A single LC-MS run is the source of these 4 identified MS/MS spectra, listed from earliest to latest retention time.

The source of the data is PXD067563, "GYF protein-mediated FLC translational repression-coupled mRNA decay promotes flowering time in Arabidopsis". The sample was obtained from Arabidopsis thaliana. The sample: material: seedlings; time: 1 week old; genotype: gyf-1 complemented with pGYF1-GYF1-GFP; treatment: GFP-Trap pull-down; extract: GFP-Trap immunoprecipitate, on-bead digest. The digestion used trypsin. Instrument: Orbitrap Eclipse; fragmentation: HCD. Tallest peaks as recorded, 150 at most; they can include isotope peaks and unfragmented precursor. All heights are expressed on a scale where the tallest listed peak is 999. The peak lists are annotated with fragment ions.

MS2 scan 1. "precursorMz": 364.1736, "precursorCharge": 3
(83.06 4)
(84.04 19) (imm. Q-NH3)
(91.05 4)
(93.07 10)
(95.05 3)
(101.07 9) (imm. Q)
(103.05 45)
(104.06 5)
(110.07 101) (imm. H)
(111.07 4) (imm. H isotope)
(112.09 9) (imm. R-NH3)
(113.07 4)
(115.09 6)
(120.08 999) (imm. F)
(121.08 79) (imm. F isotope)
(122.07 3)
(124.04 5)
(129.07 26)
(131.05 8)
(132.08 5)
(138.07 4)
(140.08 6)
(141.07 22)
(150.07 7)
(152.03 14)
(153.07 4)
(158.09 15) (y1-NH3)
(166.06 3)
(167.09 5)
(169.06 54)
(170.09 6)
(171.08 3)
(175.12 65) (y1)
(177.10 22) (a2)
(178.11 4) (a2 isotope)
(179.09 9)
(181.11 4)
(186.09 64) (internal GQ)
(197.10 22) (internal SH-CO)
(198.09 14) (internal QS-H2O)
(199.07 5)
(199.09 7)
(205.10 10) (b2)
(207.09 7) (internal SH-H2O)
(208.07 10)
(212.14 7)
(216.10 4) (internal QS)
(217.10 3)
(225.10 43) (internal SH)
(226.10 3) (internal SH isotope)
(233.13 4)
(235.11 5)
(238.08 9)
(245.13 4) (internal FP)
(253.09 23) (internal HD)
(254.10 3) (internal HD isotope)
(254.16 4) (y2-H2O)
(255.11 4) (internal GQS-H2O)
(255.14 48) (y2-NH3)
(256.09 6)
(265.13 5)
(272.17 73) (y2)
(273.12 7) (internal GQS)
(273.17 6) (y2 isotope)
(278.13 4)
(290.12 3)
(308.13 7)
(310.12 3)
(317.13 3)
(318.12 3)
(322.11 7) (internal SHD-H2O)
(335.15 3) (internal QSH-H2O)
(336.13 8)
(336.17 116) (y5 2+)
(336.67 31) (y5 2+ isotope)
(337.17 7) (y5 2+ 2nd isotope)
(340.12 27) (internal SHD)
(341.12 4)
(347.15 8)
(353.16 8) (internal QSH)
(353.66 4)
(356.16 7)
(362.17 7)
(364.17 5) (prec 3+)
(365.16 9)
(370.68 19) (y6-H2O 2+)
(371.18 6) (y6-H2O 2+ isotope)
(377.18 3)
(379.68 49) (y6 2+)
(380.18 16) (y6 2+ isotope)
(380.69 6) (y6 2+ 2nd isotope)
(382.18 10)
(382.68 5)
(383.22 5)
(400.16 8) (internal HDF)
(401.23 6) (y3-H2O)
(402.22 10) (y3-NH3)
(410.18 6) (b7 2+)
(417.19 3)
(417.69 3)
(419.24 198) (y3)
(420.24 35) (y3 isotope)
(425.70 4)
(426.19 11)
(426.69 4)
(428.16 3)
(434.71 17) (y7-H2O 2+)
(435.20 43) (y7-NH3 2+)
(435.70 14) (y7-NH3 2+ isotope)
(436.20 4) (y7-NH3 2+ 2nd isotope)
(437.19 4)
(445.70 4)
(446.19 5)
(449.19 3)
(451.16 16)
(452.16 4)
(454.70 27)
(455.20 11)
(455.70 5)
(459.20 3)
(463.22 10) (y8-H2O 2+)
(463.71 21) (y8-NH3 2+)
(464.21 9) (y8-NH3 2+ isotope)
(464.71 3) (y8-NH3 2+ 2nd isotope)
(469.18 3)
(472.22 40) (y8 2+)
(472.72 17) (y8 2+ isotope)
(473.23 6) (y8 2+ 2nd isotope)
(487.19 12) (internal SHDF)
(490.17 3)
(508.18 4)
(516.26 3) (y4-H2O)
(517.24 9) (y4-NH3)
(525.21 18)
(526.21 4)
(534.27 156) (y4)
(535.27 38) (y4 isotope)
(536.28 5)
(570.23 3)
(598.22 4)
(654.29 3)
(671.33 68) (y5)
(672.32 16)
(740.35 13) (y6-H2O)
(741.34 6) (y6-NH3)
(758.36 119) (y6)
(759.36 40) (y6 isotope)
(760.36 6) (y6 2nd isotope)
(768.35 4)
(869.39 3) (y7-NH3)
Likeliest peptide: FGQSHDFPR - 0.99
Modifications: none
Elemental formula: C49H67N15O14
Residues the ladder does not order: none

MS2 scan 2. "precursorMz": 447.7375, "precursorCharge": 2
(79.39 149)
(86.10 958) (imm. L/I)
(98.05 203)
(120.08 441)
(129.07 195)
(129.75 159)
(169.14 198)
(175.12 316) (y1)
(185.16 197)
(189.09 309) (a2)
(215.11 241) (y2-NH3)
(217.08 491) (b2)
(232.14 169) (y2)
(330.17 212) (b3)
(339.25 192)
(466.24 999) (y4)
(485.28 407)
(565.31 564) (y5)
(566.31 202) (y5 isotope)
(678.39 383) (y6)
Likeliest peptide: TDLVAYGR - 0.99
Modifications: none
Elemental formula: C39H63N11O13
Residues the ladder does not order: T1-D2, A5-Y6

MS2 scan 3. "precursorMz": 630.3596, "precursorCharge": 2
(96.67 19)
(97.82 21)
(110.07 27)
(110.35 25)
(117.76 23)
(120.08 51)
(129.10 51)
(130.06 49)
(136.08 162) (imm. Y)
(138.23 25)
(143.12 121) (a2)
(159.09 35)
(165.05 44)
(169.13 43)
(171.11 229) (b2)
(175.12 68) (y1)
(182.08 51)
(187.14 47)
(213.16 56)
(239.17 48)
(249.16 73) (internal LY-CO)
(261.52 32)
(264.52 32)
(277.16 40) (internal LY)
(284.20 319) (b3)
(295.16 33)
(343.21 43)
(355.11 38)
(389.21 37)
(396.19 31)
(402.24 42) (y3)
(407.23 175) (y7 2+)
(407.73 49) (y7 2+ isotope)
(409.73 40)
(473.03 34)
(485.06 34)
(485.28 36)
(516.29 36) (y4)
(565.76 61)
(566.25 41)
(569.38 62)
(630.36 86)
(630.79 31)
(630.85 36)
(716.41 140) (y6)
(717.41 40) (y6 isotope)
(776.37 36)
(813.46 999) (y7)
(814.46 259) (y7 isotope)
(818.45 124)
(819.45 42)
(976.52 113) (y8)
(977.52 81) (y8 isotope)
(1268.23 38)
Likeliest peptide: GILYPSINNIR - 0.99
Modifications: none
Elemental formula: C57H94N16O16
Residues the ladder does not order: G1-I2, S6-I7, N9-I10

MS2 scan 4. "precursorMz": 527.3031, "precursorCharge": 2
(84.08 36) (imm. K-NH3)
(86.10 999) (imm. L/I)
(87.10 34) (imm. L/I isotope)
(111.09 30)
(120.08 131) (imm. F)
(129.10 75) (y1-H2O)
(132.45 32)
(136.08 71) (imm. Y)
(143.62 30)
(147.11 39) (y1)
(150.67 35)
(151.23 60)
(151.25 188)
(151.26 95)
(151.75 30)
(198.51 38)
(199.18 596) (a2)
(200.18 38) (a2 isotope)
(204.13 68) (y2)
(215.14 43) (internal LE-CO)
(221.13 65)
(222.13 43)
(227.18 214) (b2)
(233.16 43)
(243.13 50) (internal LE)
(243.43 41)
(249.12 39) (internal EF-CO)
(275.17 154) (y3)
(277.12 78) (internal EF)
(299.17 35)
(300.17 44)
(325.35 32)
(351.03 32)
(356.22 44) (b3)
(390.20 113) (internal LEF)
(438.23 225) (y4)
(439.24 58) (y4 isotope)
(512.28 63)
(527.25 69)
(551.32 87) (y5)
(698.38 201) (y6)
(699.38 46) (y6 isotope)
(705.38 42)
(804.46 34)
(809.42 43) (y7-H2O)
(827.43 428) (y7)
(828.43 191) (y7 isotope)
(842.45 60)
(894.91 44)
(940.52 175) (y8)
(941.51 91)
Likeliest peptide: ILEFIYAGK - 0.99
Modifications: none
Elemental formula: C52H80N10O13
Residues the ladder does not order: none